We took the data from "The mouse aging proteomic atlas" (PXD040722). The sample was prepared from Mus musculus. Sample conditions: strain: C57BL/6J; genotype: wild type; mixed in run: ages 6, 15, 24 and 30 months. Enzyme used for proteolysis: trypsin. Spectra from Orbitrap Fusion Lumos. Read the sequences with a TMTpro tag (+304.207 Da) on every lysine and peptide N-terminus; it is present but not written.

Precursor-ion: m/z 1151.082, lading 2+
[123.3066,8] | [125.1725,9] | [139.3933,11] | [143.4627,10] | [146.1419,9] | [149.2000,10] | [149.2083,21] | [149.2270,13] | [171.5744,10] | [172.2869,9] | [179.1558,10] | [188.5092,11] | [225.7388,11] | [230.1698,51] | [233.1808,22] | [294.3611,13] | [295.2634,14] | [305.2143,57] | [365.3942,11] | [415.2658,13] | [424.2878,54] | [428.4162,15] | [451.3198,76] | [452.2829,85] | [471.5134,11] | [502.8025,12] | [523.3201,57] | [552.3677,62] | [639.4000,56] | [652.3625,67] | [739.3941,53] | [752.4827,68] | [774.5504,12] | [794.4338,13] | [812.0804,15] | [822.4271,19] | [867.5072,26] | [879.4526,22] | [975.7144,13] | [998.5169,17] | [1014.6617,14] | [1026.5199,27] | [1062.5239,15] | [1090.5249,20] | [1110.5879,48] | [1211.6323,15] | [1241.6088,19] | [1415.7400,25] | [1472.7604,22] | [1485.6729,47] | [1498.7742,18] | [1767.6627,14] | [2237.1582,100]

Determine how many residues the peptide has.
Number of residues: 15.

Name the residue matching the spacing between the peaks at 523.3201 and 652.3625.
Gap: 129.0424 | Match: glutamate (E) | Residue mass: 129.0426

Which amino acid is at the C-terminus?
K, lysine.

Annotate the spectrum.
mz,ion
451.32,y_1 +K
552.37,y_2 +T
639.40,y_3 +S
752.48,y_4 +L
867.51,y_5 +D
1110.59,y_7 +NE
1415.74,y_10 +GFT
452.28,b_1 +F
523.32,b_2 +A
652.36,b_3 +E
739.39,b_4 +S
1090.52,b_7 +M(ox)GF
1498.77,y_11-CH4SO
822.43,b_5-CH4SO
879.45,b_6-CH4SO
1026.52,b_7-CH4SO
1241.61,b_9-CH4SO
1485.67,b_11-CH4SO
424.29,a_1
1062.52,a_7
305.21,tag ion

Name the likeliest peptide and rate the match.
FAESM(ox)GFTNEDLSTK (secure)

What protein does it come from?
N(4)-(beta-N-acetylglucosaminyl)-L-asparaginase (Aga, Q64191), residues 135 to 149.

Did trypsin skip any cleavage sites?
Zero.

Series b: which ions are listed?
b1, b2, b3, b4 and b7.